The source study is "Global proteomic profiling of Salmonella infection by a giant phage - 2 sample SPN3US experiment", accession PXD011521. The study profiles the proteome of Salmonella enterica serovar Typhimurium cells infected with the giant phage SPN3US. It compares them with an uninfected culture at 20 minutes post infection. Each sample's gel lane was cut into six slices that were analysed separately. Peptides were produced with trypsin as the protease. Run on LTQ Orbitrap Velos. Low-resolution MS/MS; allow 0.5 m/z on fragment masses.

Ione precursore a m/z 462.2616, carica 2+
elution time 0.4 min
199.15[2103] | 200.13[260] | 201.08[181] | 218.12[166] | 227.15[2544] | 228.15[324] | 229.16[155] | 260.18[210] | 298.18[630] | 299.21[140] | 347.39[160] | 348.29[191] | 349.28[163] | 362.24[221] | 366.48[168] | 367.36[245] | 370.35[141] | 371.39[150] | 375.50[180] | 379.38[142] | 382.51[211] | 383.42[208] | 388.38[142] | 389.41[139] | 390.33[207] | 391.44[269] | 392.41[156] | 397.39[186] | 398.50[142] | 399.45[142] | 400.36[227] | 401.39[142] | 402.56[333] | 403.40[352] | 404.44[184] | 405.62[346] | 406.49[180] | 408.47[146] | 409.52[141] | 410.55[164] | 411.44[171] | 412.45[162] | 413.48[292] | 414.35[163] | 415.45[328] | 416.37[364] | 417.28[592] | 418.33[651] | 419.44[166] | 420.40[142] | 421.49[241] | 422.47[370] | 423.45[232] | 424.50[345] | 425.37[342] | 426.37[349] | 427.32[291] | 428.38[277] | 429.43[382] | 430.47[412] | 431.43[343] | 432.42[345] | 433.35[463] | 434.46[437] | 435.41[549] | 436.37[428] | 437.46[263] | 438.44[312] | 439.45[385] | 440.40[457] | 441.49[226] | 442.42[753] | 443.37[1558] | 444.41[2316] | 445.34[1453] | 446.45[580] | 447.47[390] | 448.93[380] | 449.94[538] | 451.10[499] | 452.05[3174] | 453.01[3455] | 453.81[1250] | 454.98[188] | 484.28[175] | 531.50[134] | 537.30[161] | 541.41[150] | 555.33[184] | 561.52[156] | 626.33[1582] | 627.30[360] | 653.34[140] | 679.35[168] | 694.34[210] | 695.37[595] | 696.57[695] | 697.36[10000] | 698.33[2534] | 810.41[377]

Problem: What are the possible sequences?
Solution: LLAYTNTK
ID confidence: 0.85
Other possibilities: n/a

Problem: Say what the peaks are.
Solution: 362.24 is y3+, 626.33 is y5+, 697.36 is y6+, 810.41 is y7+, 227.15 is b2+, 298.18 is b3+, 443.37 is b4-H2O+, 199.15 is a2+, 453.01 is precursor-H2O++, 627.30 is y5+ isotope, 698.33 is y6+ isotope

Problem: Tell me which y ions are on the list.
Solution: y3, y5, y6 and y7.

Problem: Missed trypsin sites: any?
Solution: Missed cleavages: none.

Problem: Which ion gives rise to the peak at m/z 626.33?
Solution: At m/z 626.33: y5+, corresponding to the last 5 residues (YTNTK), charge 1+.

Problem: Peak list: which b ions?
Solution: b2 and b3.